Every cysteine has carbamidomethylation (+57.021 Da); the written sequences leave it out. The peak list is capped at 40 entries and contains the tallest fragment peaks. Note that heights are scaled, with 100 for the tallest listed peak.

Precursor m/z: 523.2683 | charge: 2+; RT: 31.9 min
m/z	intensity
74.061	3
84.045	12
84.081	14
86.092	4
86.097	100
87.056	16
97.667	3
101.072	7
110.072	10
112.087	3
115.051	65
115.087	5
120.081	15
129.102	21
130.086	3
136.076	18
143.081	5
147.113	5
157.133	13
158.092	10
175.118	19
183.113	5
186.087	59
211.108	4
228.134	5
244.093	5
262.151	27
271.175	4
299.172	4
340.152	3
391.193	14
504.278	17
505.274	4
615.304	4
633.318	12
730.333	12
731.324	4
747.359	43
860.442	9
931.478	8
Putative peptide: [Carbamyl]-AALNEIESR (prob. 99%)
Chemical formula: C42H72N14O17
Theoretical neutral mass: 1044.5200 Da
Precursor mass error: +2.0 ppm
Bond coverage: 8 of 8
Organism: Homo sapiens
Peak assignments: L/I immonium (86.097); b1 (115.051); b2 (186.087); y6 (747.359); y2 (262.151); y1 (175.118); y4 (504.278); a1 (87.056); y3 (391.193); y5 (633.318); E-H2O immonium (84.045); y6-NH3 (730.333); a2 (158.092); y7 (860.442); y8 (931.478); int(NE) (244.093); int(LN) (228.134); y5-H2O (615.304); a3 (271.175); b3 (299.172); R-NH3 immonium (112.087)

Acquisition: Organism of origin: Homo sapiens. Sample conditions: material: lung tissue; clinical group: adjacent non-tumor lung; method: label-free LC-MS/MS, Q Exactive, basic reversed-phase fractionation; fraction: bRPLC fraction 09. Protein digestion was performed with trypsin. Fragmented by HCD.